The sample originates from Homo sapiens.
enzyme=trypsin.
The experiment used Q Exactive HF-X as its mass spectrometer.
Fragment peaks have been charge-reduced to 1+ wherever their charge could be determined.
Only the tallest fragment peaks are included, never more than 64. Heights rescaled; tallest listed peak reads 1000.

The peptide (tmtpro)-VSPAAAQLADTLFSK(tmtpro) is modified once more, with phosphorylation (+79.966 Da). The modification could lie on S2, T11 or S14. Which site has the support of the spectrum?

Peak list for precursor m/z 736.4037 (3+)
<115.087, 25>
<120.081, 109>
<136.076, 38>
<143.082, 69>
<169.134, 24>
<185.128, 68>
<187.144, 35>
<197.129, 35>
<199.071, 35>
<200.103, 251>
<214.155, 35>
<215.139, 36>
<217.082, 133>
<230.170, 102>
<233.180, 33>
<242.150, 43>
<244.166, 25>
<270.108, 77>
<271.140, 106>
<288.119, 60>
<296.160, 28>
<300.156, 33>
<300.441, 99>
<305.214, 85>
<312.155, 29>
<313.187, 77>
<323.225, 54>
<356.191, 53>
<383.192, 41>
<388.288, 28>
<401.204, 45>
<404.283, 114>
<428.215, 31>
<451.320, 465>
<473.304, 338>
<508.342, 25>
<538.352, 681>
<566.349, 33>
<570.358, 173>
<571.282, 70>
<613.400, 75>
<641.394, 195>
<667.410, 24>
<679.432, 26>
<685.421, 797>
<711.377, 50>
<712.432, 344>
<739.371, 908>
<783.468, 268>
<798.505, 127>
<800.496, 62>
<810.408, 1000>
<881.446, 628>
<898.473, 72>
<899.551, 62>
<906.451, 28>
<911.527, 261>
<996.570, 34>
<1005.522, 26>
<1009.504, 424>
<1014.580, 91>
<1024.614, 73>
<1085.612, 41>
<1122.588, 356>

S2 is the site: (tmtpro)-VS(ph)PAAAQLADTLFSK(tmtpro). Agreement with b6 at 881.446, b7 at 1009.504 and b8 at 1122.588 is found for S2 but not for T11. A modification at S2 accounts for y2 at 538.352, y3 at 685.421 and b6 at 881.446, whereas one at S14 does not.

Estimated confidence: confident
Fragment ions:
115.087,int(AA-CO)
120.081,imm F
143.082,int(AA)
185.128,int(LA)
187.144,int(TL-CO)
197.129,int(TL-H2O)
199.071,int(DT-H2O)
200.103,int(AQ)
214.155,int(QL-CO)
215.139,int(TL)
217.082,int(DT)
242.150,int(QL)
270.108,int(ADT-H2O)
271.140,int(AAQ)
288.119,int(ADT)
300.156,int(LAD)
305.214,whole tag
313.187,int(AQL)
401.204,int(LADT)
404.283,b1
428.215,int(QLAD)
451.320,y1
473.304,b2-H3PO4
538.352,y2
570.358,b3-H3PO4
571.282,b2
641.394,b4-H3PO4
667.410,y3-H2O
685.421,y3
711.377,a4
712.432,b5-H3PO4
739.371,b4
783.468,b6-H3PO4
798.505,y4
810.408,b5
881.446,b6
899.551,y5
911.527,b7-H3PO4
996.570,y6-H2O
1009.504,b7
1014.580,y6
1024.614,b8-H3PO4
1085.612,y7
1122.588,b8